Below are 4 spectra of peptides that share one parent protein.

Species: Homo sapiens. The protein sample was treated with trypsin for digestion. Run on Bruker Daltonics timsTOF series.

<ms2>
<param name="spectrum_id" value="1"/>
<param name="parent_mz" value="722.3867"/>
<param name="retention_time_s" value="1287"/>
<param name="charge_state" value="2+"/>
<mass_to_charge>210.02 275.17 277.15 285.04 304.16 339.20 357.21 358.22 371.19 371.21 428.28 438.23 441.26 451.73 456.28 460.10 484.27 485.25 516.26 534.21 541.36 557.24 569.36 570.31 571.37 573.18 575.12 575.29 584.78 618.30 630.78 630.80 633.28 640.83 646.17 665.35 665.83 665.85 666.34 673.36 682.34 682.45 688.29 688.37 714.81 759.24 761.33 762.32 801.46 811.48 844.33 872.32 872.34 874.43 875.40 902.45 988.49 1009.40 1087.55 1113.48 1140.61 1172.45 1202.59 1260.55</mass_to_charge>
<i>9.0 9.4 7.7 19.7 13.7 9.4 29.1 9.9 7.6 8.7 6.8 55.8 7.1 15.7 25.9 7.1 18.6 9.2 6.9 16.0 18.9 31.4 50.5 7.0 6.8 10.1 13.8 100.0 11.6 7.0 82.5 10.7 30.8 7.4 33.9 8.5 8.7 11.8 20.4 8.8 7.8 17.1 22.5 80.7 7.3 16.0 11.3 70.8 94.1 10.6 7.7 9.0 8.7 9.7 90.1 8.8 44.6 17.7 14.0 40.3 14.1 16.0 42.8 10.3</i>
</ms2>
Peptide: LKDVLLQ(+0.98)VDDER
Confidence: 99%
Peaks accounted for: 875.40 [y7], 762.32 [y6], 569.36 [b5], 988.49 [y8], 1202.59 [y10], 633.28 [y5], 357.21 [b3], 456.28 [b4], 682.45 [b6], 534.21 [y4], 1140.61 [b10], 1087.55 [y9], 304.16 [y2], 665.85 [y11++], 811.48 [b7], 339.20 [b3-H2O], 428.28 [a4]

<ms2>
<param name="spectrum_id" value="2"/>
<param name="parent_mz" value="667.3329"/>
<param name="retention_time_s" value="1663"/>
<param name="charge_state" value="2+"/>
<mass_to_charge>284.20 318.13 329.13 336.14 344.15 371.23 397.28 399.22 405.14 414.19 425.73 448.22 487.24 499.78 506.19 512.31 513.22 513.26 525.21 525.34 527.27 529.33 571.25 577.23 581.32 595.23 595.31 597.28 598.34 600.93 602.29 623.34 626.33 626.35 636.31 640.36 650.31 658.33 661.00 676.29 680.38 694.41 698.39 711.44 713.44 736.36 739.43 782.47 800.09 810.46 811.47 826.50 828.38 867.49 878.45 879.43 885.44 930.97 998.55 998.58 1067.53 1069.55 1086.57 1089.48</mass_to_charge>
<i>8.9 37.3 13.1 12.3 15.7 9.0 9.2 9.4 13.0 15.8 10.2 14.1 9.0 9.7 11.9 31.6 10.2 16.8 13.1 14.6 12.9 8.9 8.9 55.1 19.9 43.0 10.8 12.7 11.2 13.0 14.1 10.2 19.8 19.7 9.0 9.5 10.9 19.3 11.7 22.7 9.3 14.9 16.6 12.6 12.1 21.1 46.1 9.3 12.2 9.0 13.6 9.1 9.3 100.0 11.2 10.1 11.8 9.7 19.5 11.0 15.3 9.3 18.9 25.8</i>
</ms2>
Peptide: IIGLDQVAGMSET
Confidence: 99%
Peaks accounted for: 867.49 [b9], 577.23 [y6-H2O], 739.43 [b7], 595.23 [y6], 318.13 [y3-H2O], 512.31 [b5], 1089.48 [y11-H2O], 676.29 [y7-H2O], 998.55 [b10], 658.33 [prec-H2O++], 414.19 [internal-GLDQ], 1067.53 [b11-H2O], 405.14 [internal-GMSE], 711.44 [a7], 336.14 [y3], 506.19 [y5-H2O], 623.34 [b6-NH3], 640.36 [b6], 399.22 [internal-IGLD], 782.47 [a8], 397.28 [b4], 810.46 [b8], 284.20 [b3]

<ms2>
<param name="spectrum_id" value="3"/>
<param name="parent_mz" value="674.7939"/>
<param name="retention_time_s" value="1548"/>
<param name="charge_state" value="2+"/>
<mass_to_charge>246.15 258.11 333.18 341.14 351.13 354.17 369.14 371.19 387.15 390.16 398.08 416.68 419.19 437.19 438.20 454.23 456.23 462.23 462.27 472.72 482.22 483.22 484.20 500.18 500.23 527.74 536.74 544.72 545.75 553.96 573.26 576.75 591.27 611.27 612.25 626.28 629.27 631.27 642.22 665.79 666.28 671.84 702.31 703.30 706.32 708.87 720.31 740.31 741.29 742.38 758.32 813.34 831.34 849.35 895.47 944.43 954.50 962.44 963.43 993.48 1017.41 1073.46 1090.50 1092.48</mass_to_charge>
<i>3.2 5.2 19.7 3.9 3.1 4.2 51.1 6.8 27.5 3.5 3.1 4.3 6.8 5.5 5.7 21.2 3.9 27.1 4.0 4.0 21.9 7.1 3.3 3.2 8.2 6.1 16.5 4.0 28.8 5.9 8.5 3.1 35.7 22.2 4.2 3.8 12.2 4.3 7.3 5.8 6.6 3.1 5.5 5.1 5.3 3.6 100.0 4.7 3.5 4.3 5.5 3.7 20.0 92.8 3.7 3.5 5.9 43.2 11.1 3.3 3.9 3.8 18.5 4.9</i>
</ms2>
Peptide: EEQLEEEESAR
Confidence: 99%
Peaks accounted for: 720.31 [y6], 849.35 [y7], 369.14 [b3-H2O], 962.44 [y8], 591.27 [y5], 545.75 [y9++], 387.15 [b3], 462.23 [y4], 611.27 [b5-H2O], 482.22 [b4-H2O], 831.34 [y7-H2O], 333.18 [y3], 1090.50 [y9], 536.74 [y9-H2O++], 629.27 [b5], 573.26 [y5-H2O], 500.23 [b4], 371.19 [internal-EQL], 666.28 [prec-NH3++], 665.79 [prec-H2O++], 702.31 [y6-H2O], 758.32 [b6], 258.11 [internal-EQ], 740.31 [b6-H2O], 612.25 [b5-NH3], 472.72 [y8-H2O++], 1073.46 [y9-NH3], 741.29 [b6-NH3], 944.43 [y8-H2O], 246.15 [y2]

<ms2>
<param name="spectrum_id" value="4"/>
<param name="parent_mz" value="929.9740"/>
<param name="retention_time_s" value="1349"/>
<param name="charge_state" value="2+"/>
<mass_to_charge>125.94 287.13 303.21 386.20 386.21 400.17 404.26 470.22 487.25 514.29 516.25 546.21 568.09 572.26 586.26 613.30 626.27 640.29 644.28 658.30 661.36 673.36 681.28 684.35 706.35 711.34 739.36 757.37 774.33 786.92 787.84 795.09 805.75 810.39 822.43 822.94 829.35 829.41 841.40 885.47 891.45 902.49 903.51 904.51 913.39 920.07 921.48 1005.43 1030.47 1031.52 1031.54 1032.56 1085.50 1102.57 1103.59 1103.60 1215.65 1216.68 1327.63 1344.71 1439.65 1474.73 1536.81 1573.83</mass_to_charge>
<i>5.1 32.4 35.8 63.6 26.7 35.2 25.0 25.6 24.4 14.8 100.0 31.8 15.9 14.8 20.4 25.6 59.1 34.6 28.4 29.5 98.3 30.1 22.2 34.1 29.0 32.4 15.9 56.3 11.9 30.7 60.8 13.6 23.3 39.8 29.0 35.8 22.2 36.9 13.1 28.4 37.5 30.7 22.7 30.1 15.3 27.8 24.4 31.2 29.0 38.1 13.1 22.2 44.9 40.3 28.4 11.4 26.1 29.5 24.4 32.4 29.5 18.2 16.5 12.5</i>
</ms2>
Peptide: SQAVEELAEQLEQTKR
Confidence: 99%
Peaks accounted for: 661.36 [y5], 626.27 [b6-H2O], 757.37 [b7], 1085.50 [b10], 1102.57 [y9], 810.39 [b8-H2O], 303.21 [y2], 287.13 [b3], 1344.71 [y11], 786.92 [y13++], 902.49 [y7], 822.43 [y14++], 644.28 [b6], 885.47 [y7-NH3], 386.21 [b4], 1215.65 [y10], 404.26 [y3], 487.25 [internal-EQTK], 921.48 [prec-NH3++], 1327.63 [b12], 739.36 [b7-H2O], 1031.54 [y8]

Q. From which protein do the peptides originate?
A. Myosin-9 (MYH9, P35579).